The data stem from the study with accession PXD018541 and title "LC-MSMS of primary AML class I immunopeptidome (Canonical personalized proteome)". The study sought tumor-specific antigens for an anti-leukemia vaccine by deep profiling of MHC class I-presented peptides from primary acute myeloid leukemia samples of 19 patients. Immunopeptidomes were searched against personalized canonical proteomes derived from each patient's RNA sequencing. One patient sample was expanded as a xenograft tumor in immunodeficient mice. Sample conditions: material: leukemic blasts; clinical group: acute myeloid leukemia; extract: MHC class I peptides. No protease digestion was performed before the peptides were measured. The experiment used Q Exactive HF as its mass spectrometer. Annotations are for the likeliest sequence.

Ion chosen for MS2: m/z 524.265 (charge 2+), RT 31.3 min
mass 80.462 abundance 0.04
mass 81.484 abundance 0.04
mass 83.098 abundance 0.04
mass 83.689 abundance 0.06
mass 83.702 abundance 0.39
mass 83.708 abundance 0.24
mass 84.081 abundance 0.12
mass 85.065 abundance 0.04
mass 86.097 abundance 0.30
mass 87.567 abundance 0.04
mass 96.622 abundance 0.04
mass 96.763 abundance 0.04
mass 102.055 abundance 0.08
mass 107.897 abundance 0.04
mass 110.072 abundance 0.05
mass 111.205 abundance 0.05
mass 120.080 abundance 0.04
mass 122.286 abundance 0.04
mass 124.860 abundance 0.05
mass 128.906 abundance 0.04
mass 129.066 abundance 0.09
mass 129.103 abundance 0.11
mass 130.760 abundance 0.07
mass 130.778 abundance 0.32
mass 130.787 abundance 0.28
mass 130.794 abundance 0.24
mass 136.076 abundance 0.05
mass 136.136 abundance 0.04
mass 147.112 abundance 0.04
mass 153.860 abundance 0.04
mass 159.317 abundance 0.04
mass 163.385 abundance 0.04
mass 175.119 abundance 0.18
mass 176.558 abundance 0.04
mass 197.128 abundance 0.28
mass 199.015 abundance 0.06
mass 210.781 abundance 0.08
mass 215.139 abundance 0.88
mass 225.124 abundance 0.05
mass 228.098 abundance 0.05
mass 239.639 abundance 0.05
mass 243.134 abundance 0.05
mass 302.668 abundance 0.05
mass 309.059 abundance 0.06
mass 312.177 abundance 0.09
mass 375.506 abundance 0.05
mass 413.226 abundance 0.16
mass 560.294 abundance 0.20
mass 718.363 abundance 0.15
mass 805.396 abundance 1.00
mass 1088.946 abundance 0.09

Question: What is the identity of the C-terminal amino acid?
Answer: R (arginine).

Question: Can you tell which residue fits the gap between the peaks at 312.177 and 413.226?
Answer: Spacing 101.049 -> threonine (T), residue mass 101.048.

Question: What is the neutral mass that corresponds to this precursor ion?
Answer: Evaluating 2 × (m/z − 1.00728) gives 1046.515 Da.

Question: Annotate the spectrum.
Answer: 805.40 = y7 | 215.14 = a2 | 86.10 = imm. L/I | 560.29 = y4 | 175.12 = y1 | 413.23 = y3 | 718.36 = y6 | 312.18 = y2 | 102.06 = a1 | 110.07 = imm. H | 225.12 = b2-H2O | 243.13 = b2 | 120.08 = imm. F

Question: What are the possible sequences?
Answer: EISGTFTHR
Certainty: 99%

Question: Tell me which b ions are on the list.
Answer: b2.